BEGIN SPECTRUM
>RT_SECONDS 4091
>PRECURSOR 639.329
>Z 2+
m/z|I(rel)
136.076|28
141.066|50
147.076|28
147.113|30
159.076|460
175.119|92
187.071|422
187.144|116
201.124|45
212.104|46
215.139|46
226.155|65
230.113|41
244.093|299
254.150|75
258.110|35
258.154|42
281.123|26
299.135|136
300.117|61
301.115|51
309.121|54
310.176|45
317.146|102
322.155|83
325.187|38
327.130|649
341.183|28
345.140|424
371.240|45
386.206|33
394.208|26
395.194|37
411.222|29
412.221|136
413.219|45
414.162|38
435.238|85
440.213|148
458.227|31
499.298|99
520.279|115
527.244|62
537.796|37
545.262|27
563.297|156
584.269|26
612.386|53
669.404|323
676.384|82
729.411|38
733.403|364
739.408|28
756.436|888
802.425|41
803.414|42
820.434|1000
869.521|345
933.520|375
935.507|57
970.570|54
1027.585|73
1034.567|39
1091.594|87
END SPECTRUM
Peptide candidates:
1. DAGTISGLQIM(ox)R [near certain, 99%]
PTMs: oxidation on M11; Chemical formula: C52H92N16O19S; Monoisotopic mass: 1276.6445 Da; Explained intensity: 85%; Bonds covered: 10 of 11; Protein match: Endoplasmic reticulum chaperone BIP (RvY_10061-1, A0A1D1VBI0); Position in protein: 191-202; Residues the ladder does not order: D1-A2
What each peak is: 159.08 -> a2; 175.12 -> y1; 187.07 -> b2; 187.14 -> internal TI-CO; 201.12 -> internal IS; 212.10 -> internal AGT-H2O; 215.14 -> internal TI; 230.11 -> internal AGT; 244.09 -> b3; 258.15 -> y2-CH4SO; 317.15 -> a4; 322.16 -> y2; 327.13 -> b4-H2O; 345.14 -> b4; 371.24 -> y3-CH4SO; 386.21 -> internal SGLQ; 435.24 -> y3; 440.21 -> b5-H2O; 458.23 -> b5; 499.30 -> y4-CH4SO; 527.24 -> b6-H2O; 545.26 -> b6; 563.30 -> y4; 584.27 -> b7-H2O; 612.39 -> y5-CH4SO; 669.40 -> y6-CH4SO; 676.38 -> y5; 733.40 -> y6; 756.44 -> y7-CH4SO; 802.43 -> y7-H2O; 803.41 -> y7-NH3; 820.43 -> y7; 869.52 -> y8-CH4SO; 933.52 -> y8; 970.57 -> y9-CH4SO; 1027.59 -> y10-CH4SO; 1034.57 -> y9; 1091.59 -> y10

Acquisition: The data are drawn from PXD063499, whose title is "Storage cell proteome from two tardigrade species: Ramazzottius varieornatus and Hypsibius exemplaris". The study's record names Ramazzottius varieornatus and Hypsibius exemplaris. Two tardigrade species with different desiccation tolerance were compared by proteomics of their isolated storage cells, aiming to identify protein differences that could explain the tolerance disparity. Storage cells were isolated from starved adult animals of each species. The sample: material: storage cells; treatment: starved 48 h. Enzymatic digestion was performed using trypsin. The mass spectrometer used was Orbitrap Exploris 480, with HCD as the fragmentation method.